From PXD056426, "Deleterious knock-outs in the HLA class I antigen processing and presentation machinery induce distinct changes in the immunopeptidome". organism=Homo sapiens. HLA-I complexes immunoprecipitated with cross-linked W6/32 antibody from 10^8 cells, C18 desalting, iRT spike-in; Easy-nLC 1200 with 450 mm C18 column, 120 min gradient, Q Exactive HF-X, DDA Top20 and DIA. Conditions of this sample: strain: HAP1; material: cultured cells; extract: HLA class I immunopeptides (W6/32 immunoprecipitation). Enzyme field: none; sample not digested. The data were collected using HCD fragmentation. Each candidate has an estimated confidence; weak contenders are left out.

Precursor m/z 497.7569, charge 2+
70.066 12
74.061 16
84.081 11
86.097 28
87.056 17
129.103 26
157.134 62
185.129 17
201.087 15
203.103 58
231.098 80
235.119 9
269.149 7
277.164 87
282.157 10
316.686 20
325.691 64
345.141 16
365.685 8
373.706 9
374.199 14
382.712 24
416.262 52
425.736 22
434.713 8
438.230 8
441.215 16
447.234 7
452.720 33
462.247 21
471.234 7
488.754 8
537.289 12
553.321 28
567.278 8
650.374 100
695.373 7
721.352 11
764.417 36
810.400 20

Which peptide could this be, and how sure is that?
1. TENPHGARL [0.99]

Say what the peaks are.
Imm-P 70.066; a1 74.061; Imm-L/I 86.097; Imm-N 87.056; a2 203.103; b2 231.098; PH internal 235.119; y5²⁺ 277.164; y6²⁺ 325.691; b3 345.141; y7-NH3²⁺ 374.199; y7²⁺ 382.712; y4 416.262; y8-H2O²⁺ 438.230; y8²⁺ 447.234; parent-H2O²⁺ 488.754; y5 553.321; y6 650.374; y7 764.417

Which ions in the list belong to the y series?
y4, y5, y6, y7 and y8.

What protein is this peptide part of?
Tetratricopeptide repeat protein 4 (TTC4, O95801), residues 258 to 266.